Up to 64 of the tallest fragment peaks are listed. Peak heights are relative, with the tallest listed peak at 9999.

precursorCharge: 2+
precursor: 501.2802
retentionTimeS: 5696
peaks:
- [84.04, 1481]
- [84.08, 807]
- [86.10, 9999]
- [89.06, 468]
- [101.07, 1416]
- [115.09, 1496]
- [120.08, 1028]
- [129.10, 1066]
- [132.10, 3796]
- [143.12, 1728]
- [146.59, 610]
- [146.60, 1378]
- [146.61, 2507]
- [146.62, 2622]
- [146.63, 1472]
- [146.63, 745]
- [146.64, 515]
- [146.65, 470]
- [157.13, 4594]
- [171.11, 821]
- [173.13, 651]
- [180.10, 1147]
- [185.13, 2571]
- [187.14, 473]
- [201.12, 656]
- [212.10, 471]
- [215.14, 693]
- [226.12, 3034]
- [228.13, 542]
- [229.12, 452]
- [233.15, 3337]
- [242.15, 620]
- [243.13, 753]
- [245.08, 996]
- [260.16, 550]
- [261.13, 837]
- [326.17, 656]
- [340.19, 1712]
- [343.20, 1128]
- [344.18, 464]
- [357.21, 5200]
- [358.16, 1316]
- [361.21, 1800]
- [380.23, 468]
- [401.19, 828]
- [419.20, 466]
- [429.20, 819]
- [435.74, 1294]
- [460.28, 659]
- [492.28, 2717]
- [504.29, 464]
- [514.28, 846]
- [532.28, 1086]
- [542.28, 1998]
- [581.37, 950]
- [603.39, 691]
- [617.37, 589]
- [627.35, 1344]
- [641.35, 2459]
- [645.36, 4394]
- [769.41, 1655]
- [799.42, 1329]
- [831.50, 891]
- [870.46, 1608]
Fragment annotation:
132.10,y1 +L
233.15,y2 +T
361.21,y3 +Q
460.28,y4 +V
185.13,b2 +AL
429.20,b4 +ED
542.28,b5 +L
641.35,b6 +V
769.41,b7 +Q
870.46,b8 +T
215.14,y2-H2O
343.20,y3-H2O
344.18,y3-NH3
799.42,y7-H2O
157.13,a2
514.28,a5
492.28,p-H2O^2
201.12,DL-CO internal
228.13,VQ internal
229.12,DL internal
243.13,LE internal
245.08,ED internal
358.16,LED internal
84.04,imm. E-H2O
86.10,imm. L/I
101.07,imm. Q
Sequences that fit:
1) ALEDLVQTL: 0.99
PTMs: none
Explained intensity: 52%
Protein match: UBX domain-containing protein 11 (UBXN11, Q5T124)
Protein's organism: Homo sapiens
Another precursor seems to contribute: LM[+15.9949]ASLLPQL (2+, m/z 501.29): y2 260.16, b2 261.13, y3 357.21, b4 419.20, b5 532.28, b6 645.36

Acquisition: The sample material stems from Homo sapiens. The sample: run type: fraction series; strain: SK-N-MC expressing HLA-A*02:01; material: cells; health: Ewing sarcoma; treatment: interferon gamma; dose: 100 IU/mL; time: 24 h; extract: HLA class I peptides (bb7.2 immunoprecipitation); fraction: 6. The peptides went into the measurement without being digested by a protease. The mass spectrometer used was Orbitrap Fusion, with HCD as the fragmentation method.